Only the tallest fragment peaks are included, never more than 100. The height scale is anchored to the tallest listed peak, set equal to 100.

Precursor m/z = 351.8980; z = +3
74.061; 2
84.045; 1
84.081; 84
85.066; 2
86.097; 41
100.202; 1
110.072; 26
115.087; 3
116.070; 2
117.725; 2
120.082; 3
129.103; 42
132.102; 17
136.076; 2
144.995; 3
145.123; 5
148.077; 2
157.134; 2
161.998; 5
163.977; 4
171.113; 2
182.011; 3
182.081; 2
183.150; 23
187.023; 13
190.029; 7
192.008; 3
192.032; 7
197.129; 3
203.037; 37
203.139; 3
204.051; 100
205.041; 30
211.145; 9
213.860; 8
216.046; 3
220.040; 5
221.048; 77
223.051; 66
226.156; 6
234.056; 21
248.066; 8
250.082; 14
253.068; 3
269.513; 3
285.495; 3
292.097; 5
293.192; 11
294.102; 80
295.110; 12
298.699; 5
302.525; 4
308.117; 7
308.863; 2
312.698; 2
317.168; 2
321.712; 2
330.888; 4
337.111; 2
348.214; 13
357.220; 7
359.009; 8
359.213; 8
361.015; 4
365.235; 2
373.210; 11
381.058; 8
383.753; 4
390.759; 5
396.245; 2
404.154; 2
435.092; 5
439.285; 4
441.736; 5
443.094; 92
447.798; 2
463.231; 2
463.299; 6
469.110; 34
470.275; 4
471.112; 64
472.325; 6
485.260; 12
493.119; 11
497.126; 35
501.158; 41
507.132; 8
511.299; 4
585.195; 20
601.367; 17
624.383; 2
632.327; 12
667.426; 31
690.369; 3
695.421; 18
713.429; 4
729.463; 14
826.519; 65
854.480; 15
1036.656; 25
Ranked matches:
1. KVPKERLAL (prob. 0.90)
Mods: none; Calculated monoisotopic mass: 1052.6706 Da; Matched intensity: 18%; Species: Homo sapiens; Order not fixed by the main ion series: R6-L7
Matched peaks:
K-NH3 immonium 84.081
y7 826.519
L/I immonium 86.097
y5 601.367
y1 132.102
y6 729.463
b2-NH3 211.145
y4 472.325
y8++ 463.299
y2 203.139
y6++ 365.235
E-H2O immonium 84.045

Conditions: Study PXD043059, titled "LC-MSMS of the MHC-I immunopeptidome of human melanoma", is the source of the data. The sample was sourced from Homo sapiens. Experimental condition: extract: MHC class I immunoprecipitated peptides. The peptides were analyzed without enzymatic digestion. The peptides were measured on orbitrap.